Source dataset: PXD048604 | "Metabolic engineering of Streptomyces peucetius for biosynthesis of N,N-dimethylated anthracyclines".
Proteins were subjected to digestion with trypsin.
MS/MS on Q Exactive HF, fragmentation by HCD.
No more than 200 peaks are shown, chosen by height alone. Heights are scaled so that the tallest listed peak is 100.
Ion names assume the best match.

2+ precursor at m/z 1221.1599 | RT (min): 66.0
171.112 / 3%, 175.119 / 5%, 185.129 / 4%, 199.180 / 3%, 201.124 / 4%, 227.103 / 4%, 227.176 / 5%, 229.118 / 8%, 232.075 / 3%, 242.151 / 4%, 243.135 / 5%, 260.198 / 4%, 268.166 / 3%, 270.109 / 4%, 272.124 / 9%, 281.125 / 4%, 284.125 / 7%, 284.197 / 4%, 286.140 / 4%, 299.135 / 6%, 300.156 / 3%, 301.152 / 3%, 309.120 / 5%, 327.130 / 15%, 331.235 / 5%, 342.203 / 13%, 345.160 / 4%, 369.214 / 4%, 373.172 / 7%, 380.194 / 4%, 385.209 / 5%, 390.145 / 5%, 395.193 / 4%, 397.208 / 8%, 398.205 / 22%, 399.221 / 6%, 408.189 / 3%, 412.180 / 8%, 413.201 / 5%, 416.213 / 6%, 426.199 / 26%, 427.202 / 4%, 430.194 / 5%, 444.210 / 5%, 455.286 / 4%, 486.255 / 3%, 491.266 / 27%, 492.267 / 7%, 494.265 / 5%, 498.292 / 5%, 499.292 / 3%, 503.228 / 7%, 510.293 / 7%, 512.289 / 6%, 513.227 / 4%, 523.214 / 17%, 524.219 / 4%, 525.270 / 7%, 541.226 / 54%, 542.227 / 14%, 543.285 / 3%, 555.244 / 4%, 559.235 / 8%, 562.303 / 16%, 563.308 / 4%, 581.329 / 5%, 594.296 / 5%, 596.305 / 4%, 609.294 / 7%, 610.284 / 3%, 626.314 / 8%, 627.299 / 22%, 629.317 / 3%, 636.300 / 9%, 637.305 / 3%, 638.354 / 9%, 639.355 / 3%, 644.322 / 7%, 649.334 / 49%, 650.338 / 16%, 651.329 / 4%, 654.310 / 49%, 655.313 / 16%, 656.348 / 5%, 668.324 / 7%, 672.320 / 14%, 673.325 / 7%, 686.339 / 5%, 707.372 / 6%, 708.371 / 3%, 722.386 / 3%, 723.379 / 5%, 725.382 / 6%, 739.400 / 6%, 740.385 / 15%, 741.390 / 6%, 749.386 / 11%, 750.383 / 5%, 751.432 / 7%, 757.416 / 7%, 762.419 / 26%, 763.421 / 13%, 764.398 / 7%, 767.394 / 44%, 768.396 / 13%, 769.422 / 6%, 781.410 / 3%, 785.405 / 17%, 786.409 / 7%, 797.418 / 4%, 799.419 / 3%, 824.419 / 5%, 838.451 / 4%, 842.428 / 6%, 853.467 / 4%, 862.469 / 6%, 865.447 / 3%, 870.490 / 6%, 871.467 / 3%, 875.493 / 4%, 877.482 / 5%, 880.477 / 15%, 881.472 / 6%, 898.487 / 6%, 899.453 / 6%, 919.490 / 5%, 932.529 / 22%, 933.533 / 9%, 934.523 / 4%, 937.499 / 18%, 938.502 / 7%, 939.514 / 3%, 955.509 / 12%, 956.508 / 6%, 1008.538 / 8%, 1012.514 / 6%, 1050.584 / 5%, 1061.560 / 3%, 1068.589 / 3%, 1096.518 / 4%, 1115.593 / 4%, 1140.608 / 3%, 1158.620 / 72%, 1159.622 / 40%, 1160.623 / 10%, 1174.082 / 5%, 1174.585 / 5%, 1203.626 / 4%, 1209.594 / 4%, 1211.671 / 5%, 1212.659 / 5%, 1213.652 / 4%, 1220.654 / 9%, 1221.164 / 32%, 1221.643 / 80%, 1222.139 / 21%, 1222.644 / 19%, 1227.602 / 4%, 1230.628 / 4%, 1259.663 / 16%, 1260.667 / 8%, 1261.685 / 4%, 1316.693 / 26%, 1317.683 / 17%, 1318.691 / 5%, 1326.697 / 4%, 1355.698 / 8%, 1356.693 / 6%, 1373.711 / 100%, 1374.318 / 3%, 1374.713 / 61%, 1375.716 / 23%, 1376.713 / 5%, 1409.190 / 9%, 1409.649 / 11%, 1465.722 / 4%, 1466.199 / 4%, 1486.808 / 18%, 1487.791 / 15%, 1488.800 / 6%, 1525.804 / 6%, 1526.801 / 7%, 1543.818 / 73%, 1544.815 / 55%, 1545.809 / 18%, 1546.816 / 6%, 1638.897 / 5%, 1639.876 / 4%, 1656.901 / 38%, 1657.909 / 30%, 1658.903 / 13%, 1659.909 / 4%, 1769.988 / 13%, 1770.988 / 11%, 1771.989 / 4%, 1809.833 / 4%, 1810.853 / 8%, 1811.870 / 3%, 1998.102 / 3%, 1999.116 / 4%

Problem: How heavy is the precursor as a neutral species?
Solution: Subtract 1.00728 from the m/z and multiply the result by 2: 2440.305 Da.

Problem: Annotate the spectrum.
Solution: {"171.11": "internal LG", "185.13": "internal AI", "199.18": "internal LL-CO", "201.12": "internal IS", "227.10": "internal PE", "227.18": "internal LL", "229.12": "internal DL", "232.08": "internal AC[+57.0215]", "260.20": "y(2)+", "270.11": "b(3)-H2O+", "272.12": "internal GVD", "284.13": "internal PEG", "284.20": "internal LLG", "300.16": "internal EGI", "327.13": "b(4)-H2O+", "331.24": "y(3)+", "342.20": "internal DLL", "345.16": "internal C[+57.0215]AI", "373.17": "internal TGVD", "385.21": "internal GVDL", "390.15": "internal SAC[+57.0215]A", "397.21": "internal PEGI", "416.21": "a(5)+", "426.20": "b(5)-H2O+", "427.20": "b(5)-H2O+ iso1", "444.21": "b(5)+", "455.29": "internal DLLL", "491.27": "y(4)+", "492.27": "y(4)+ iso1", "510.29": "internal PEGII", "541.23": "b(6)-H2O+", "542.23": "b(6)-H2O+ iso1", "559.24": "b(6)+", "562.30": "y(5)+", "563.31": "y(5)+ iso1", "644.32": "a(7)+", "649.33": "y(6)+", "650.34": "y(6)+ iso1", "654.31": "b(7)-H2O+", "655.31": "b(7)-H2O+ iso1", "672.32": "b(7)+", "673.33": "b(7)+ iso1", "757.42": "a(8)+", "762.42": "y(7)+", "763.42": "y(7)+ iso1", "767.39": "b(8)-H2O+", "768.40": "b(8)-H2O+ iso1", "785.41": "b(8)+", "786.41": "b(8)+ iso1", "870.49": "a(9)+", "880.48": "b(9)-H2O+", "898.49": "b(9)+", "932.53": "y(9)+", "933.53": "y(9)+ iso1", "937.50": "b(10)-H2O+", "938.50": "b(10)-H2O+ iso1", "955.51": "b(10)+", "956.51": "b(10)+ iso1", "1050.58": "b(11)-H2O+", "1061.56": "y(10)+", "1068.59": "b(11)+", "1140.61": "y(11)-H2O+", "1158.62": "y(11)+", "1159.62": "y(11)+ iso1", "1160.62": "y(11)+ iso2", "1259.66": "y(12)+", "1260.67": "y(12)+ iso1", "1316.69": "y(13)+", "1355.70": "y(14)-H2O+", "1356.69": "y(14)-H2O+ iso1", "1373.71": "y(14)+", "1374.71": "y(14)+ iso1", "1375.72": "y(14)+ iso2", "1376.71": "y(14)+ iso3", "1486.81": "y(15)+", "1525.80": "y(16)-H2O+", "1526.80": "y(16)-NH3+", "1543.82": "y(16)+", "1544.82": "y(16)+ iso1", "1545.81": "y(16)+ iso2", "1546.82": "y(16)+ iso3", "1638.90": "y(17)-H2O+", "1639.88": "y(17)-NH3+", "1656.90": "y(17)+", "1657.91": "y(17)+ iso1", "1658.90": "y(17)+ iso2", "1659.91": "y(17)+ iso3", "1769.99": "y(18)+", "1770.99": "y(18)+ iso1", "1771.99": "y(18)+ iso2", "1998.10": "y(20)+", "1999.12": "y(20)+ iso1"}

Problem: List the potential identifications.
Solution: EGTGVDLLLGIGGTPEGIISAC[+57.0215]AIK - 0.99

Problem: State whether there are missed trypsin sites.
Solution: The peptide contains none.

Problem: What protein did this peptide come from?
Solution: Fructose-1,6-bisphosphatase (glpX, A0ABY6IAY5), residues 215 to 239.